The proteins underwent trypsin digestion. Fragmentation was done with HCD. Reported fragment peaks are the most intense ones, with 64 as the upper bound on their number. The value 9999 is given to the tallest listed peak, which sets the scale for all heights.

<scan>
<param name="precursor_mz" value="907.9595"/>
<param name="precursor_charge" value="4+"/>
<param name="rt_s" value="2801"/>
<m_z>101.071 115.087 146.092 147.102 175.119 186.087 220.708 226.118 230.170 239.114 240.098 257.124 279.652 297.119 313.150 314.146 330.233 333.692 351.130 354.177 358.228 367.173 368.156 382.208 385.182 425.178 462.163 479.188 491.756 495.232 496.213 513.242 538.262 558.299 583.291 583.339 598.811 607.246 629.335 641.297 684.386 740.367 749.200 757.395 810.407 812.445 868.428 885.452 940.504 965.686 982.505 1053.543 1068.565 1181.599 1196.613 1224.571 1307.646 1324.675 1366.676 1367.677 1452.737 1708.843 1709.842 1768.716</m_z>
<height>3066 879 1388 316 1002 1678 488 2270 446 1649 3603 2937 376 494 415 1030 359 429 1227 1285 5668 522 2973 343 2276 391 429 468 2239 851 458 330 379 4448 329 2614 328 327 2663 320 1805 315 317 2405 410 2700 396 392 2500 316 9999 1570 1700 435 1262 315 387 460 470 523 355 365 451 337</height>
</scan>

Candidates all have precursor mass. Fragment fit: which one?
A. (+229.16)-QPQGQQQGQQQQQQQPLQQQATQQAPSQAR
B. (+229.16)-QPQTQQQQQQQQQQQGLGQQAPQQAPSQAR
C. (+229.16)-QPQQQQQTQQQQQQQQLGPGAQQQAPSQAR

Final answer: B, (+229.16)-QPQTQQQQQQQQQQQGLGQQAPQQAPSQAR. Matched fragment ions of the b and y series: 8 for A, 21 for B and 12 for C.

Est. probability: 99%
Identified fragments: 101.071 imm Q, 175.119 y1+, 186.087 QG internal, 226.118 PQ internal, 230.170 cleaved tag, 257.124 QQ internal, 279.652 y5++, 313.150 PSQ internal, 314.146 QQG internal, 330.233 a1+, 354.177 PQQ internal, 358.228 b1+, 385.182 QQQ internal, 491.756 y9++, 513.242 QQQQ internal, 558.299 y5+, 583.339 b3+, 629.335 y6+, 684.386 b4+, 740.367 y7-NH3+, 757.395 y7+, 812.445 b5+, 868.428 y8-NH3+, 885.452 y8+, 940.504 b6+, 982.505 y9+, 1053.543 y10+, 1068.565 b7+, 1181.599 y11+, 1196.613 b8+, 1307.646 b9-NH3+, 1324.675 b9+, 1366.676 y13+, 1367.677 y13+ isotope, 1452.737 b10+, 1708.843 b12+, 1709.842 b12+ isotope